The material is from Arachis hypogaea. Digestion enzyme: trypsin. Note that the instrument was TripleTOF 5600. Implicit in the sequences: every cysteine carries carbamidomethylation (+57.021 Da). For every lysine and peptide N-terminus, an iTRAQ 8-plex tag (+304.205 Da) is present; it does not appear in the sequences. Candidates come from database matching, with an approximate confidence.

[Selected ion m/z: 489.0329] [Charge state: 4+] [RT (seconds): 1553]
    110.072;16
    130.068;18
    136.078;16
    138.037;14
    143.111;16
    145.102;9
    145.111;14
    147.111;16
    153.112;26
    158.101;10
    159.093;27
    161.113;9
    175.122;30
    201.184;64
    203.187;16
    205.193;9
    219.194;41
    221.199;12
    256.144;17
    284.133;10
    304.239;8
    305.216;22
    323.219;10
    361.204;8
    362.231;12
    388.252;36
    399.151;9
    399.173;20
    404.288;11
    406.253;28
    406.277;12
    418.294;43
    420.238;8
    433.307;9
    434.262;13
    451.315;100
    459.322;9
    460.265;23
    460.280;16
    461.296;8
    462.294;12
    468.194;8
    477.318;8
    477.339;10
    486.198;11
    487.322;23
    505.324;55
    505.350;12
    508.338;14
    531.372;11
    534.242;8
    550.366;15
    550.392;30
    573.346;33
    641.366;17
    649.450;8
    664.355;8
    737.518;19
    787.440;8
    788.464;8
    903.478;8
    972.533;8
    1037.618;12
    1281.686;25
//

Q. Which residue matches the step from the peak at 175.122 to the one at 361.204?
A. It works out to 186.082, which fits tryptophan (W) (residue mass 186.079).

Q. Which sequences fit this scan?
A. KWNEDVIVWR [95%]

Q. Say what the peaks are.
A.
- imm W, 159.093
- y1, 175.122
- y2, 361.204
- y3, 460.265
- b2++, 462.294
- y4, 573.346
- b5++, 641.366
- b1, 737.518
- y6, 787.440
- b8-NH3++, 788.464
- b3, 1037.618
- b5, 1281.686

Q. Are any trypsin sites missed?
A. Yes; the enzyme missed 1, after K1.

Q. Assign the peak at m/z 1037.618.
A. The peak at m/z 1037.618 is the ion b3, which here means the first 3 residues (KWN), charge 1+.